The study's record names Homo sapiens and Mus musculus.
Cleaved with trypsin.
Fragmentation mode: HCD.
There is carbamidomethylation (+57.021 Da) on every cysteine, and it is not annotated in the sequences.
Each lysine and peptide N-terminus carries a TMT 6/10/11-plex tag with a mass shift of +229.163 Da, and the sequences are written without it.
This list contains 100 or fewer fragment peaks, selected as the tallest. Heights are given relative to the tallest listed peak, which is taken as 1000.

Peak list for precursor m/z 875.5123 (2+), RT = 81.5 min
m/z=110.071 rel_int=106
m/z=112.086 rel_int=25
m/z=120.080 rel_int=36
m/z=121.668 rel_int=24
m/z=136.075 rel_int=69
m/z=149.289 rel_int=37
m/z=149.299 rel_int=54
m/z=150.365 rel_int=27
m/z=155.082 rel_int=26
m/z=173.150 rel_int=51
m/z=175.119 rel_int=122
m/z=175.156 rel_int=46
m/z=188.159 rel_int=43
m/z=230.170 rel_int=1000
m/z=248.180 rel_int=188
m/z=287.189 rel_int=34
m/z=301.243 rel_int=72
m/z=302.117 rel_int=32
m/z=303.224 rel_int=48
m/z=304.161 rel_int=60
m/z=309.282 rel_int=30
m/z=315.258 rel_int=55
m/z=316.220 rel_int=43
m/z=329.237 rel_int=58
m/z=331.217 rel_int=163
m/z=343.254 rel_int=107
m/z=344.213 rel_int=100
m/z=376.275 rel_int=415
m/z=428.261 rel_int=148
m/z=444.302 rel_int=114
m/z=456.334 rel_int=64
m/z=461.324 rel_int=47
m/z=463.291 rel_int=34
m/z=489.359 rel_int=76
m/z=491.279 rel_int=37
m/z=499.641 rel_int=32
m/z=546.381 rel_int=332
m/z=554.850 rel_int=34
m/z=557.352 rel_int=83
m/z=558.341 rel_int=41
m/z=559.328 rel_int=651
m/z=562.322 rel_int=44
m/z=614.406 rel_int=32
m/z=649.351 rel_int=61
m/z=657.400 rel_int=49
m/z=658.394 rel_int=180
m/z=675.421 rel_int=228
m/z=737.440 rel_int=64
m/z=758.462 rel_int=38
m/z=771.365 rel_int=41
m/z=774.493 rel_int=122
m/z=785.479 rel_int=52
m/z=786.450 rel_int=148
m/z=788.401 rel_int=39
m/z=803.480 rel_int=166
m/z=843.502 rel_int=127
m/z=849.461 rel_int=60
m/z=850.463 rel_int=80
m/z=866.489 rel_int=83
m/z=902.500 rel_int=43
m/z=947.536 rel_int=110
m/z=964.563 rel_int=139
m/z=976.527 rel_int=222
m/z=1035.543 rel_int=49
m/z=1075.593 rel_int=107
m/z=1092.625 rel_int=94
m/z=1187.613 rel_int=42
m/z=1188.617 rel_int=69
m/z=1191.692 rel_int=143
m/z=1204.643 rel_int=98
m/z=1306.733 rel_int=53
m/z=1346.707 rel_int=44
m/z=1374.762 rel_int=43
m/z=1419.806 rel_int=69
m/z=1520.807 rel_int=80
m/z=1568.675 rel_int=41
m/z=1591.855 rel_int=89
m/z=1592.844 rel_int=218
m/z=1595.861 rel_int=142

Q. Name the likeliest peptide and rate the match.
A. TLDVQW(kyn)VEGLK, probability 90%

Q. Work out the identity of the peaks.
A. 230.170 -> intact tag; 559.328 -> b3; 376.275 -> y1; 546.381 -> y3; 675.421 -> y4; 976.527 -> b6; 658.394 -> b4; 331.217 -> b1; 786.450 -> b5; 1191.692 -> y8; 964.563 -> y6; 774.493 -> y5; 444.302 -> b2; 947.536 -> y6-NH3; 1075.593 -> b7; 1204.643 -> b8; 1092.625 -> y7; 489.359 -> y2; 1419.806 -> y10; 1306.733 -> y9; 303.224 -> a1; 1374.762 -> b10; 1187.613 -> b8-NH3; 758.462 -> a5

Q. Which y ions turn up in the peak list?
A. y1, y2, y3, y4, y5, y6, y7, y8, y9 and y10.

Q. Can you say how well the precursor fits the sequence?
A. Error +1.3 ppm vs. calculated m/z 875.5112.

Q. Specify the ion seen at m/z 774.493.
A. The ion y5 accounts for m/z 774.493: the last 5 residues (VEGLK), charge 1+.

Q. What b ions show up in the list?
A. b1, b2, b3, b4, b5, b6, b7, b8 and b10.